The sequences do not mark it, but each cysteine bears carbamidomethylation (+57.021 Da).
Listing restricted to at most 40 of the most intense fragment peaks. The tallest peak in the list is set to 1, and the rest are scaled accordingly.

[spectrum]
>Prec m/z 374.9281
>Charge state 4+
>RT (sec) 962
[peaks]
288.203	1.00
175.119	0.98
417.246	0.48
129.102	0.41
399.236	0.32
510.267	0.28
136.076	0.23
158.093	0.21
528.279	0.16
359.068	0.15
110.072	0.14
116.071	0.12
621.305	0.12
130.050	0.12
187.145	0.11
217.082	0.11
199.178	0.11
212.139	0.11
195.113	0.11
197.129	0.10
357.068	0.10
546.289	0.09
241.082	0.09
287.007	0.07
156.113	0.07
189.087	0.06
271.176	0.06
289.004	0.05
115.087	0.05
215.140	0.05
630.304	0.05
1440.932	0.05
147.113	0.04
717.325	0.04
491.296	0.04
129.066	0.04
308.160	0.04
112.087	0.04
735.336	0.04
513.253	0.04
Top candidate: KM[+15.9949]KDTDSEEEIR
Est. probability: 90%
Molecular formula: C59H101N17O26S
Precursor error: +0.6 ppm
Share of listed intensity explained: 57%
Bond coverage: 5 of 11
Neutral mass: 1495.683 Da
Identified fragments: 288.203 (y2), 175.119 (y1), 417.246 (y3), 399.236 (y3-H2O), 158.093 (y1-NH3), 528.279 (y4-H2O), 217.082 (int DT), 212.139 (b2-CH4SO), 546.289 (y4), 189.087 (int DT-CO), 271.176 (y2-NH3), 717.325 (b6-H2O), 112.087 (imm(R-NH3)), 735.336 (b6)

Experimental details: Material from Schistosoma mansoni was analysed. Sample details: material: esophageal fragment; time: adult, 45 days after mouse infection. Proteins were digested with trypsin.